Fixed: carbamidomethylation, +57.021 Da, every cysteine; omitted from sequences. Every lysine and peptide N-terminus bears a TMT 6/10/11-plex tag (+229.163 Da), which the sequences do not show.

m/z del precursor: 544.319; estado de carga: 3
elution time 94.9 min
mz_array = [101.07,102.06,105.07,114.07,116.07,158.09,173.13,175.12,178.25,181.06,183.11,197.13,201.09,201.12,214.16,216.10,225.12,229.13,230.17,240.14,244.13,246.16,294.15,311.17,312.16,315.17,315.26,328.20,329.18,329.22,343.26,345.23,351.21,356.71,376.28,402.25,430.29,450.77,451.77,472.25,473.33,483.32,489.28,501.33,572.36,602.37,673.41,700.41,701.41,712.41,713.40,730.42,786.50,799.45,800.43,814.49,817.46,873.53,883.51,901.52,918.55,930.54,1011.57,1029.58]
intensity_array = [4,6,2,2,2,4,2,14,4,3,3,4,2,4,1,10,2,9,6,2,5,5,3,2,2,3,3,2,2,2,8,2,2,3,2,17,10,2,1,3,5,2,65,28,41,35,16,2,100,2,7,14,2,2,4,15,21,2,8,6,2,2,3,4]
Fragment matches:
101.07	Imm-Q
102.06	Imm-E
158.09	y1-NH3
173.13	internal-LS-CO
175.12	y1
183.11	internal-LS-H2O
201.09	internal-AE
201.12	internal-LS
216.10	internal-SQ
229.13	y2-NH3
230.17	cleaved tag
244.13	internal-SGV
246.16	y2
311.17	internal-LSQ-H2O
315.17	internal-SGVA
315.26	a1
328.20	y3-NH3
329.18	internal-LSQ
343.26	b1
345.23	y3
356.71	y7-H2O²⁺
402.25	y4
430.29	b2
472.25	y5-NH3
473.33	a3
483.32	b3-H2O
489.28	y5
501.33	b3
572.36	b4
602.37	y6
673.41	a5
701.41	b5
712.41	y7-H2O
713.40	y7-NH3
730.42	y7
786.50	a6
799.45	y8-H2O
800.43	y8-NH3
814.49	b6
817.46	y8
873.53	a7
883.51	b7-H2O
901.52	b7
930.54	y9
1011.57	b8-H2O
1029.58	b8
Candidate peptides:
- LSAAELSQISGVAR - very strong, 99%
Chemical formula: C67[13C]4H124N19[15N]O23; Explained intensity: 93%; Cleavages seen: 13 of 13; Protein match: Transcriptional regulator, XRE family (Dhaf_4441, B8FVP4); Precursor neutral mass: 1629.935 Da

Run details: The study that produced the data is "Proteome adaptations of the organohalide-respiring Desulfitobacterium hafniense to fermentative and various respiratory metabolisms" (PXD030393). The sample comes from Desulfitobacterium hafniense DCB-2. Experimental condition: strain: DCB-2; material: cells; extract: OFF-Gel peptide fraction; fraction: 08. Cleavage enzyme: trypsin. Instrument: Orbitrap Fusion Lumos; fragmentation: HCD.